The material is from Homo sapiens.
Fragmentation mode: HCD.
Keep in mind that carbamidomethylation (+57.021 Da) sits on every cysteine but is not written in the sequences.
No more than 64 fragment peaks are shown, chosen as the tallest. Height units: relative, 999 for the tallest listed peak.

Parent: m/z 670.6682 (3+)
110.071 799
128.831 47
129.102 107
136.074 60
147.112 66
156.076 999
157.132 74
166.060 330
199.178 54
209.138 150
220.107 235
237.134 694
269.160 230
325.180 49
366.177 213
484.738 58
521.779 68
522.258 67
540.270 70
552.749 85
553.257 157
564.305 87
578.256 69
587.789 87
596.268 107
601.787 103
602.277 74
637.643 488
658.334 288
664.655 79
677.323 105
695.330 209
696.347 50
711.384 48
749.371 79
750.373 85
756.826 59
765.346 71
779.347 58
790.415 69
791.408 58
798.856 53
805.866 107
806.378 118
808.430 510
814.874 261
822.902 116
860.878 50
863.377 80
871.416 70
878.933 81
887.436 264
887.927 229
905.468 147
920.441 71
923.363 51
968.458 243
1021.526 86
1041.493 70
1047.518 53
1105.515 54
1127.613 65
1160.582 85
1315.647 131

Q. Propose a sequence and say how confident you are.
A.
#1 VHEETVPLHCPNGSAILH (high)

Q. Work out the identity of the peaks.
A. 110.071 imm(H) | 156.076 y1 | 209.138 a2 | 237.134 b2 | 269.160 y2 | 366.177 b3 | 484.738 y9(2+) | 521.779 b9(2+) | 553.257 y10(2+) | 578.256 b5-H2O | 596.268 b5 | 601.787 b10(2+) | 637.643 y17(3+) | 658.334 y12(2+) | 664.655 precursor-H2O(3+) | 677.323 b6-H2O | 695.330 b6 | 711.384 y7 | 749.371 y14-H2O(2+) | 779.347 b14(2+) | 790.415 y8-H2O | 791.408 y8-NH3 | 805.866 b15-H2O(2+) | 806.378 b15-NH3(2+) | 808.430 y8 | 814.874 b15(2+) | 822.902 y15(2+) | 871.416 b16(2+) | 878.933 y16-NH3(2+) | 887.436 y16(2+) | 905.468 b8 | 968.458 y9 | 1105.515 y10 | 1315.647 y12